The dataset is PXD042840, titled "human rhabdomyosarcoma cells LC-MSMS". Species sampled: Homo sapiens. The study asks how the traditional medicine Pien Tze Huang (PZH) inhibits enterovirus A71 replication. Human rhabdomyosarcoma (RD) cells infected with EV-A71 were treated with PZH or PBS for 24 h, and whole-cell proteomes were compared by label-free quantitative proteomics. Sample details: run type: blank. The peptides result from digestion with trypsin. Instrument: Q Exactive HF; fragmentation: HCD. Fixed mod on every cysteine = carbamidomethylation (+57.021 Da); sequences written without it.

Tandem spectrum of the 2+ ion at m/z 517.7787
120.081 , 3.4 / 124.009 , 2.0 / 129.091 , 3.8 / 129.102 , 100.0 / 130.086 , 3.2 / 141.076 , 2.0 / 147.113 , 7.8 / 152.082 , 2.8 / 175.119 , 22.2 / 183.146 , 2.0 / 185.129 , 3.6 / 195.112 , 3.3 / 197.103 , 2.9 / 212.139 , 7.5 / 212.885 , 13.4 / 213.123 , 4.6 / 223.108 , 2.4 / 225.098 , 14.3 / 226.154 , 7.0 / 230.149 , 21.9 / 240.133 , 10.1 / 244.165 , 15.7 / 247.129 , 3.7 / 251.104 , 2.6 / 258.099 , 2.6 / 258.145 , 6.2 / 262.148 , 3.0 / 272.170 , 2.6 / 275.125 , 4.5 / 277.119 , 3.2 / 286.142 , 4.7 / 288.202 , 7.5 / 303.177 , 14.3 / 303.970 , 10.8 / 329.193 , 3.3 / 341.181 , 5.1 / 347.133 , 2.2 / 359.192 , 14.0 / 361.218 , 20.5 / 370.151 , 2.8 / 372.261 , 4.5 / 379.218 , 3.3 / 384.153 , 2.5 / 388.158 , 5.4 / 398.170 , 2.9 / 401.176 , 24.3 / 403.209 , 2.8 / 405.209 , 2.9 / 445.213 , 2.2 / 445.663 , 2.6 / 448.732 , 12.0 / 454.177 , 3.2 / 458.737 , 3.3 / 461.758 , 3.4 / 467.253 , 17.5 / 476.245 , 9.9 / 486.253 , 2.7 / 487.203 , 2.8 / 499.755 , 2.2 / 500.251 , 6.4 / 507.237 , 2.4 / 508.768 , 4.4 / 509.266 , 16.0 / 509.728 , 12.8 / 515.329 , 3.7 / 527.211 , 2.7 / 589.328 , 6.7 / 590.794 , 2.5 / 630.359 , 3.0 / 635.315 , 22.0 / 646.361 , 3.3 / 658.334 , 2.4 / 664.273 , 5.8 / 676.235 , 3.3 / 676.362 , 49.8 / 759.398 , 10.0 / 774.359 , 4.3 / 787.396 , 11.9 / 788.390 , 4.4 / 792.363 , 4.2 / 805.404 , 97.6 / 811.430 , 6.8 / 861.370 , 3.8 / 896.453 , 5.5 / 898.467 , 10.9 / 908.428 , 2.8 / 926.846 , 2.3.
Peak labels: y7 (805.404) | y6 (676.362) | y1 (175.119) | b2 (230.149) | y3 (361.218) | y8(2+) (467.253) | precursor-NH3(2+) (509.266) | b3 (359.192) | y7-H2O (787.396) | internal-KE-H2O (240.133) | y4 (476.245) | b2-H2O (212.139) | y5 (589.328) | internal-KE (258.145) | b3-H2O (341.181) | b2-NH3 (213.123) | precursor-H2O(2+) (508.768) | y8-NH3(2+) (458.737) | y2 (262.148) | y7(2+) (403.209)
Assignment: TKESLDVSR (99%)
Formula: C42H75N13O17; Calculated monoisotopic mass: 1033.5404 Da; Error: +2.4 ppm; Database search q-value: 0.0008; Measured neutral mass: 1033.543 Da
Probably mixed in: HSYFEKPK, charge 2, m/z 518.27; its peaks: y1 (147.113) | b2 (225.098) | y2 (244.165) | y3 (372.261) | b3 (388.158) | b5 (664.273) | b6 (792.363) | y6 (811.430) | y7 (898.467)